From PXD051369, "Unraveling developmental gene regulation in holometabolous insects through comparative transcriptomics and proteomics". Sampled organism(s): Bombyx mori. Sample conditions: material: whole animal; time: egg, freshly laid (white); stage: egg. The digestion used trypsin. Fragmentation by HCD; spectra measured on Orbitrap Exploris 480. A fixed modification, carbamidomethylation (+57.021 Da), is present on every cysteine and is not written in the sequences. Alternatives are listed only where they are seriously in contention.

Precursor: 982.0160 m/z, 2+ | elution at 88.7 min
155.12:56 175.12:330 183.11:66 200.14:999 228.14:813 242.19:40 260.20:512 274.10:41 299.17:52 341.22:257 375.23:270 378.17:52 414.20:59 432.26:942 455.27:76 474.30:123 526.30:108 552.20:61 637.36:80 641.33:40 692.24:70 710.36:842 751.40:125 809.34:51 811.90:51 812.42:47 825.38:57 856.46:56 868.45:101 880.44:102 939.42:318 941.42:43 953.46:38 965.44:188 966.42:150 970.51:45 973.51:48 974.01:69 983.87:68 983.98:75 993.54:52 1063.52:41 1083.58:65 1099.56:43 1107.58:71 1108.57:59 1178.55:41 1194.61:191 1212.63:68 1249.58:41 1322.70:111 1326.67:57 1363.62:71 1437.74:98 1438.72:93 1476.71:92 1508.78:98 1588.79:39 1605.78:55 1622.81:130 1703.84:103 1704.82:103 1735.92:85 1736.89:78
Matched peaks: 260.20 is y(2) | 375.23 is y(3) | 474.30 is y(4) | 637.36 is y(5) | 751.40 is y(6) | 880.44 is y(7) | 993.54 is y(8) | 1107.58 is y(9) | 1194.61 is y(10) | 1322.70 is y(11) | 1437.74 is y(12) | 1508.78 is y(13) | 1622.81 is y(14) | 811.90 is y(14)(2+) | 1735.92 is y(15) | 868.45 is y(15)(2+) | 228.14 is b(2) | 341.22 is b(3) | 455.27 is b(4) | 526.30 is b(5) | 641.33 is b(6) | 856.46 is b(8) | 970.51 is b(9) | 1083.58 is b(10) | 1212.63 is b(11) | 1326.67 is b(12) | 1588.79 is b(14) | 1703.84 is b(15) | 242.19 is y(2)-H2O | 710.36 is y(12)-H2O(2+) | 1605.78 is y(14)-NH3 | 953.46 is b(9)-NH3 | 200.14 is a(2) | 973.51 is precursor-NH3(2+) | 299.17 is int. LNA | 378.17 is int. YVD | 974.01 is precursor-NH3(2+) 13C
Proposed sequence: NILNADKSNLENYVDIK, probability 99%
Modified residues: none
Elemental formula: C85H139N23O30
Error: +5.9 ppm
Intensity explained: 65%
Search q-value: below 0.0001
Neutral mass: 1962.017 Da